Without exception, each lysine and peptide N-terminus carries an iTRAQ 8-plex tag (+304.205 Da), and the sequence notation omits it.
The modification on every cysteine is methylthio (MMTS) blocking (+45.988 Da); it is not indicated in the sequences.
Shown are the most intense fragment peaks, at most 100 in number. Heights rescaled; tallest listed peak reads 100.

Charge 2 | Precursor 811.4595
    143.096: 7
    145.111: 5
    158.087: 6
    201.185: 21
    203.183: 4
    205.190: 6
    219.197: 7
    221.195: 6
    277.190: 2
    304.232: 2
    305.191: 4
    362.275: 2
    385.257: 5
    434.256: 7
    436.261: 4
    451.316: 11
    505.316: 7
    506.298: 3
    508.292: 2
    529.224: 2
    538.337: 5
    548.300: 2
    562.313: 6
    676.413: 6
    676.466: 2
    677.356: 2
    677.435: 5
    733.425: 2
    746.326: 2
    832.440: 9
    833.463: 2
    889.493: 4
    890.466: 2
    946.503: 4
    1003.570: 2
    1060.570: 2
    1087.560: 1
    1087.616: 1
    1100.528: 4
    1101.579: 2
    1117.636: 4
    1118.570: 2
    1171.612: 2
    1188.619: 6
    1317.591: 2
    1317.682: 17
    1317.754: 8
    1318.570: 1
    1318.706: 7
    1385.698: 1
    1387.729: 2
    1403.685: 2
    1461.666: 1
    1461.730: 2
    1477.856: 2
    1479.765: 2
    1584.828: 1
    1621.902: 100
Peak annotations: 451.316 is y1 | 832.440 is b7 | 434.256 is b1 | 562.313 is b3 | 946.503 is b9 | 1117.636 is y11 | 1003.570 is y9 | 1171.612 is b12
Proposed sequence: EAGGGGVGGPGAK
P(correct): 90%
Other contenders: none close
PTMs: only the fixed ones
Formula: C55[13C]14H116N20[15N]2O22
Intensity explained: 13%
Bond coverage: 7 of 12
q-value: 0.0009
Organism: Homo sapiens
Precursor neutral mass: 1620.904 Da

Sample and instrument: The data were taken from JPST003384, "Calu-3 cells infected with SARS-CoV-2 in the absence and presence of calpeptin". The origin of the sample is Homo sapiens. Experimental condition: strain: Calu-3; material: cells. Proteolysis was carried out with trypsin. Instrument = TripleTOF 5600.